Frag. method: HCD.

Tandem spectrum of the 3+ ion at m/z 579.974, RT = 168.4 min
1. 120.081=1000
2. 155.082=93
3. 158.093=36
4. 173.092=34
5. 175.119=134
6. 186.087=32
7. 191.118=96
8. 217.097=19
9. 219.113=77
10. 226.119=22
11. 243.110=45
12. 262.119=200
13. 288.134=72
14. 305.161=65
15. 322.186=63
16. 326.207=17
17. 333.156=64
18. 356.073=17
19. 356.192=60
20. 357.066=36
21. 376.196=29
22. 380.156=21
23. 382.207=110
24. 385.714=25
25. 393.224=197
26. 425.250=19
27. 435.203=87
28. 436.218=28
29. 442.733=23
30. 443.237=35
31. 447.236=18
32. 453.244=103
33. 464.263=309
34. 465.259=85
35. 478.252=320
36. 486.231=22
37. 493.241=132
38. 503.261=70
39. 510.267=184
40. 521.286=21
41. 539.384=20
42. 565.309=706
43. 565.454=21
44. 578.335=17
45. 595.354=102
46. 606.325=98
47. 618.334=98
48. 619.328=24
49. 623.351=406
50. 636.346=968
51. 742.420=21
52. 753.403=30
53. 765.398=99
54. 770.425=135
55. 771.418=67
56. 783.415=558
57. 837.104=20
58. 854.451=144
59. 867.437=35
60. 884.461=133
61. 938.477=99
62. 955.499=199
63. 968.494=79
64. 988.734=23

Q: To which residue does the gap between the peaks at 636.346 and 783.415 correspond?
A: Peak-to-peak difference 147.069; matches phenylalanine (F), residue mass 147.068.

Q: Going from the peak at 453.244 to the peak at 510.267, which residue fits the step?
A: For a gap of 57.023, the match is glycine (G), with residue mass 57.021.

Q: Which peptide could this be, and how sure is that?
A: PGINAGIFNAFATAAFR 99%

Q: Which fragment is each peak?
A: {"imm(F)": 120.081, "b2": 155.082, "y1-17": 158.093, "int. AT": 173.092, "y1": 175.119, "int. NA": 186.087, "int. AF-28": 191.118, "int. AF": 219.113, "int. NAG": 243.110, "int. FN": 262.119, "y2-17": 305.161, "y2": 322.186, "int. FNA": 333.156, "int. GINA": 356.192, "y3-17": 376.196, "b4": 382.207, "y3": 393.224, "a5": 425.250, "b5-17": 436.218, "y4-17": 447.236, "b5": 453.244, "y4": 464.263, "b6-17": 493.241, "b6": 510.267, "y5": 565.309, "a7": 595.354, "b7-17": 606.325, "y6-18": 618.334, "b7": 623.351, "y6": 636.346, "a8": 742.420, "y7-18": 765.398, "b8": 770.425, "y7": 783.415, "y8": 854.451, "b9-17": 867.437, "b9": 884.461, "b10-17": 938.477, "b10": 955.499, "y9": 968.494}

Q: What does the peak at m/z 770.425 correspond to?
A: The signal at m/z 770.425 is annotated b8: the first 8 residues (PGINAGIF), charge 1+.

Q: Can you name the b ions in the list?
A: b2, b4, b5, b6, b7, b8, b9 and b10.